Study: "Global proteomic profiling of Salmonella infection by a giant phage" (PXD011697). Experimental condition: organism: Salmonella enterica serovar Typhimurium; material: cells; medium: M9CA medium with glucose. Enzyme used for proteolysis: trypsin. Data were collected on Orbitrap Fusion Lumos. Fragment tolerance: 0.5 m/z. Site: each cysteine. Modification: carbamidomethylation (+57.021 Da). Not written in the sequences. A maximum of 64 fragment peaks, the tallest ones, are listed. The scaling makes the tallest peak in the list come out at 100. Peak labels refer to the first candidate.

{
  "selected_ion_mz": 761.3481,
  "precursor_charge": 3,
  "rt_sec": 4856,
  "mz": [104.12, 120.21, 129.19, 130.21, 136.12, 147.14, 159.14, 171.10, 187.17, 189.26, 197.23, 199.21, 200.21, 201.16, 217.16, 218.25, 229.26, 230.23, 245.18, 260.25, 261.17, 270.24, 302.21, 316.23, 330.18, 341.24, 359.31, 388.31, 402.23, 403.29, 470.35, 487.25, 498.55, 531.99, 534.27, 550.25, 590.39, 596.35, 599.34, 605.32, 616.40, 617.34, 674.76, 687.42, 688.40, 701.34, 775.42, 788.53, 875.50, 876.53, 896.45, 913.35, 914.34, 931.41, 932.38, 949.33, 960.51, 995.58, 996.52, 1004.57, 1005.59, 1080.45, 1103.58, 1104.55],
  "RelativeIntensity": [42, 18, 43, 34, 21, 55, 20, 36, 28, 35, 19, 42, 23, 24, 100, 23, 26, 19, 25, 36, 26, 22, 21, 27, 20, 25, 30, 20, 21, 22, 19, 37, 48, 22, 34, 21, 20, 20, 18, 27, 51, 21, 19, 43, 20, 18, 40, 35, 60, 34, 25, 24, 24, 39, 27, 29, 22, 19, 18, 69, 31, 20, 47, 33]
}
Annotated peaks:
y1+: 147.14
y2+: 260.25
y3+: 359.31
y4+: 487.25
y5+: 616.40
y6+: 687.42
y7+: 788.53
y8+: 875.50
y9+: 1004.57
y10+: 1103.58
b2+: 217.16
b9+: 949.33
b10+: 1080.45
b11++: 590.39
y1-H2O+: 129.19
y3-H2O+: 341.24
y4-NH3+: 470.35
y5-NH3+: 599.34
b7-H2O+: 701.34
imm(M): 104.12
y5+ isotope: 617.34
y6+ isotope: 688.40
y8+ isotope: 876.53
y9+ isotope: 1005.59
y10+ isotope: 1104.55
Likeliest peptide: ESTDDNGETMVVESTAEQVLK
How sure: firm, 99%
Lower-ranked matches: none
Calculated monoisotopic mass: 2281.0268 Da; Precursor mass error: -1.9 ppm; Share of listed intensity explained: 48%; Cleavages seen: 13 of 20; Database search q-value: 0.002; Observed mass: 2281.022 Da; Termini: one end was not made by the enzyme; Order not shown by the fragments: E1-S2, T3-T9